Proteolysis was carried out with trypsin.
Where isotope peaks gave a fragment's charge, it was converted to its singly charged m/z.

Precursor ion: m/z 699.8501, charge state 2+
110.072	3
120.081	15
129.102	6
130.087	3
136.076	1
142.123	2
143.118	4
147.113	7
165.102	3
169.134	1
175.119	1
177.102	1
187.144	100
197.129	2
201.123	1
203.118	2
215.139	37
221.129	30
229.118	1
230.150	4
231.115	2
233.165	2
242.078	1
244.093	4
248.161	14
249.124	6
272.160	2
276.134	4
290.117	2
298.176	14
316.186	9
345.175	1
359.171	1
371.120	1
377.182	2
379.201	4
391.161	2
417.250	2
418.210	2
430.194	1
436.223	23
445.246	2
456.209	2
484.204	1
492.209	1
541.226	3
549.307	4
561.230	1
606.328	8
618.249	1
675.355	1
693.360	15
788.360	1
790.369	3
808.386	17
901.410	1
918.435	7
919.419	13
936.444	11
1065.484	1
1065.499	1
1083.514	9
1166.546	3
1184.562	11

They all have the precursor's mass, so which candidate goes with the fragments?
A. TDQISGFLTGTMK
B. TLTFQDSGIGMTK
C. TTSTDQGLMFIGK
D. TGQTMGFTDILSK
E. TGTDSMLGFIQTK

B fits best.

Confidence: 0.99
Matched peaks: [(147.113, "y1"), (248.161, "y2"), (379.201, "y3"), (436.223, "y4"), (549.307, "y5"), (606.328, "y6"), (693.360, "y7"), (808.386, "y8"), (936.444, "y9"), (1083.514, "y10"), (1184.562, "y11"), (215.139, "b2"), (316.186, "b3"), (129.102, "y1-H2O"), (130.087, "y1-NH3"), (230.150, "y2-H2O"), (418.210, "y4-H2O"), (675.355, "y7-H2O"), (918.435, "y9-H2O"), (919.419, "y9-NH3"), (1065.499, "y10-H2O"), (1166.546, "y11-H2O"), (197.129, "b2-H2O"), (298.176, "b3-H2O"), (445.246, "b4-H2O"), (187.144, "a2"), (221.129, "internal-TF-CO"), (231.115, "internal-TF-H2O"), (244.093, "internal-QD"), (249.124, "internal-TF"), (276.134, "internal-FQ"), (290.117, "internal-GMT"), (359.171, "internal-TFQ-H2O"), (377.182, "internal-TFQ"), (391.161, "internal-FQD"), (492.209, "internal-TFQD"), (120.081, "imm F")]